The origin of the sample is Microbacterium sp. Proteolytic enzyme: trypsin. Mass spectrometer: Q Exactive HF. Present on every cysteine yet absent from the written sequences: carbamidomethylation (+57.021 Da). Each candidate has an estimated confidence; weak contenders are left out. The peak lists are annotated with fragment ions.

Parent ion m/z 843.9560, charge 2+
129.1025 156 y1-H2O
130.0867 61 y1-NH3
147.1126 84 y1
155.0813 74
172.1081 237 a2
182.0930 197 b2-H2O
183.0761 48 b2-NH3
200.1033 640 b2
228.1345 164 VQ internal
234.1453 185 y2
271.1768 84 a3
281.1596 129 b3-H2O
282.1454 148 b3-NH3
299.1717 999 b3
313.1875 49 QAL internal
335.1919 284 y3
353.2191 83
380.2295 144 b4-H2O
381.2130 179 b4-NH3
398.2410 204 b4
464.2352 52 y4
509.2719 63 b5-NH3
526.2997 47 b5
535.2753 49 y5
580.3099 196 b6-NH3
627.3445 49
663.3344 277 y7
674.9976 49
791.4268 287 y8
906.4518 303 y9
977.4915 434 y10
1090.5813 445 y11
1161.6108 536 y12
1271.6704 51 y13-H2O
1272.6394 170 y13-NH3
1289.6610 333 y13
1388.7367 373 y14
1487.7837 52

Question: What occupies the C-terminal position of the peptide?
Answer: Residue: lysine (K).

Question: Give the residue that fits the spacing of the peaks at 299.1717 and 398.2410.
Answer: The spacing of 99.0693 matches valine (V), whose residue mass is 99.0684.

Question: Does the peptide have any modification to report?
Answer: No, nothing to report.

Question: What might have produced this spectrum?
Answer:
1. QAVVQALADKGAAETSK (99%)

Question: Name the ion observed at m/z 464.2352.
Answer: Peak m/z 464.2352 -> y4: the last 4 residues (ETSK), charge 1+.

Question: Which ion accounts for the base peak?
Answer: Ion: b3. m/z: 299.1717. Corresponds to the first 3 residues (QAV), charge 1+.

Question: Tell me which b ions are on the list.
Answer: b2, b3, b4 and b5.